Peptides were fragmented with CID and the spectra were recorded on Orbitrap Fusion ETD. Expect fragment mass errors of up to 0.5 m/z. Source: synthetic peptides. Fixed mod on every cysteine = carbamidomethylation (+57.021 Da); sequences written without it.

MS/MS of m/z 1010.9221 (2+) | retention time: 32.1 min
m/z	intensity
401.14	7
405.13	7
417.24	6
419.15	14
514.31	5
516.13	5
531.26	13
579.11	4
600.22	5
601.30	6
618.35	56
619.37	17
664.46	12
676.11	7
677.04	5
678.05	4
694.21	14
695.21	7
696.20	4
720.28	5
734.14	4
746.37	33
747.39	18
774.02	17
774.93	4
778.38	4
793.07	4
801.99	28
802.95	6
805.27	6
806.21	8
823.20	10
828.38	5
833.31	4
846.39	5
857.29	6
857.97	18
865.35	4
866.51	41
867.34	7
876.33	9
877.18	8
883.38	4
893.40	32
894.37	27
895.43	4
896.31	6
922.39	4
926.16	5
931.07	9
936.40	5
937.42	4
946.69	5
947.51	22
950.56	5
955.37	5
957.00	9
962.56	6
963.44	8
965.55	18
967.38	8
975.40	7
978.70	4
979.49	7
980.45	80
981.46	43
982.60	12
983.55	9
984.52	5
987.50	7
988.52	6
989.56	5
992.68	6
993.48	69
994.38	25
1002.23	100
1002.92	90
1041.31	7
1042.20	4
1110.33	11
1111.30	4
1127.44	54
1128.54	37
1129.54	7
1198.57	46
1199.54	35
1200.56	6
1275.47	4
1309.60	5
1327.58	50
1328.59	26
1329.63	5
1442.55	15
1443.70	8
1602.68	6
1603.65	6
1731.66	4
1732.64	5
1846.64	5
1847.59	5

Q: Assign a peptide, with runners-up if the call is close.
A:
1. CEECDEAFSFKSNLER 99%

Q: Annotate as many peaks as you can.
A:
- b3-H2O, 401.14
- y3, 417.24
- b3, 419.15
- y4-NH3, 514.31
- y4, 531.26
- b4, 579.11
- y5-NH3, 601.30
- y5, 618.35
- y5 M+1, 619.37
- y11(2+), 664.46
- b5-H2O, 676.11
- b5, 694.21
- b5 M+1, 695.21
- y6, 746.37
- y6 M+1, 747.39
- y13(2+), 801.99
- b6-H2O, 805.27
- b6, 823.20
- y14(2+), 866.51
- b7-H2O or y7-NH3, 876.33
- y7, 893.40
- y15(2+), 931.07
- y8-H2O, 962.56
- y8-NH3, 963.44
- y8, 980.45
- y8 M+1, 981.46
- parent-H2O(2+), 1002.23
- b8, 1041.31
- b8 M+1, 1042.20
- b9-H2O, 1110.33
- b9-H2O M+1, 1111.30
- y9, 1127.44
- y9 M+1, 1128.54
- y10, 1198.57
- y10 M+1, 1199.54
- b10, 1275.47
- y11-H2O, 1309.60
- y11, 1327.58
- y11 M+1, 1328.59
- y12, 1442.55
- y12 M+1, 1443.70
- y13, 1602.68
- y13 M+1, 1603.65
- y14, 1731.66
- y14 M+1, 1732.64
- b15, 1846.64
- b15 M+1, 1847.59